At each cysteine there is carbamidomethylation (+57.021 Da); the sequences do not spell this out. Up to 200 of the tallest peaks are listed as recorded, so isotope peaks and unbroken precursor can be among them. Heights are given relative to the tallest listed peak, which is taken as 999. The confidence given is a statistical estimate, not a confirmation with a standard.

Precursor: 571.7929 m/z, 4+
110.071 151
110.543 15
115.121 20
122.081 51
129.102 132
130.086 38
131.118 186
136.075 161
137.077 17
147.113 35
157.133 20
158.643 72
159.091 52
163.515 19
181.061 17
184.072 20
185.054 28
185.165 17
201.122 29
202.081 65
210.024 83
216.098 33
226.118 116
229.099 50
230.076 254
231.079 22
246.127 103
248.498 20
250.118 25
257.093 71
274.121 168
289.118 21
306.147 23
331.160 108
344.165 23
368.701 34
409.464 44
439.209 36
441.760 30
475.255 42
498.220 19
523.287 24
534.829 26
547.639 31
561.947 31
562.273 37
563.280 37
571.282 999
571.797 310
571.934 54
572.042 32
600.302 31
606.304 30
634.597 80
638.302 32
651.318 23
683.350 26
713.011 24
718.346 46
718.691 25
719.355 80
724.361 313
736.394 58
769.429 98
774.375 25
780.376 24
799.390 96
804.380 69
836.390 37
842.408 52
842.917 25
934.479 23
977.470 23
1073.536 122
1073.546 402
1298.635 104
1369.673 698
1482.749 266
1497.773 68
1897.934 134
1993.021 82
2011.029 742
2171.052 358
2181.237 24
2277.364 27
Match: LCLTLHNNEGSYLAHTQGKK
Confidence in the match: fairly high, 90%
Molecular formula: C98H158N30O31S
Mass error: -0.2 ppm
Share of listed intensity explained: 32%
Cleavages seen: 8 of 19
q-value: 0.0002
Protein match: Splicing factor 3A subunit 2 (SF3A2, Q15428)
Neutral mass: 2283.142 Da
Annotated peaks: {"110.071": "Imm-H", "129.102": "y1-H2O", "130.086": "y1-NH3", "136.075": "Imm-Y", "137.077": "Imm-Y 13C", "147.113": "y1", "246.127": "a2", "274.121": "b2", "441.760": "y8^2", "523.287": "y9^2", "561.947": "y15^3", "651.318": "y12-NH3^2", "724.361": "y19^3", "769.429": "y7", "842.408": "y15^2", "1897.934": "y17", "1993.021": "y18-H2O", "2011.029": "y18", "2171.052": "y19"}

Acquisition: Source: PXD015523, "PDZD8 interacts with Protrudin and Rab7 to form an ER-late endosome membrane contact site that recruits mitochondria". The sample comes from Homo sapiens. Sample conditions: strain: HCT116; material: cells; treatment: DSP crosslinking; extract: immunoprecipitation, on-bead tryptic digest. enzyme=trypsin. The mass spectrometer was Q Exactive Plus. Fragment m/z values are singly charged equivalents where a charge could be assigned, and as recorded otherwise.